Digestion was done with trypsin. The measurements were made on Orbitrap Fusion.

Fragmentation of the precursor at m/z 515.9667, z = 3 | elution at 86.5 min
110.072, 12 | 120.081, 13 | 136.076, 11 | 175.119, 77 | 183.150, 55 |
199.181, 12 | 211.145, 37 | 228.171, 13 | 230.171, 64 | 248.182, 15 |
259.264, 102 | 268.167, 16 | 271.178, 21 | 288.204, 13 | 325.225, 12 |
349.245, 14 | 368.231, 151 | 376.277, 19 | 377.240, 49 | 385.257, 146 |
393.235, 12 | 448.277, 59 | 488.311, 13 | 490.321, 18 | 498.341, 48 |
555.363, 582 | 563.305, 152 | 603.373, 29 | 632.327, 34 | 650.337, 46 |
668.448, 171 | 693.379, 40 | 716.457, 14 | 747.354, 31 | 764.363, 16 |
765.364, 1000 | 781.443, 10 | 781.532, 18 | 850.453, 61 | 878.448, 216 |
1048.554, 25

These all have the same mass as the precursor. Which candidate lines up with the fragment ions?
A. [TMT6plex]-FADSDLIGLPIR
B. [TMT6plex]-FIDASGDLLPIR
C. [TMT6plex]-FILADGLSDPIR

A, which is [TMT6plex]-FADSDLIGLPIR.

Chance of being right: 0.99
Assignments: 120.081 imm F | 175.119 y1 | 183.150 int(LP-CO) | 211.145 int(LP) | 230.171 tag ion | 268.167 int(GLP) | 271.178 y2-NH3 | 288.204 y2 | 349.245 a1 | 368.231 y3-NH3 | 377.240 b1 | 385.257 y3 | 448.277 b2 | 498.341 y4 | 555.363 y5 | 563.305 b3 | 632.327 b4-H2O | 650.337 b4 | 668.448 y6 | 747.354 b5-H2O | 765.364 b5 | 781.532 y7 | 850.453 a6 | 878.448 b6 | 1048.554 b8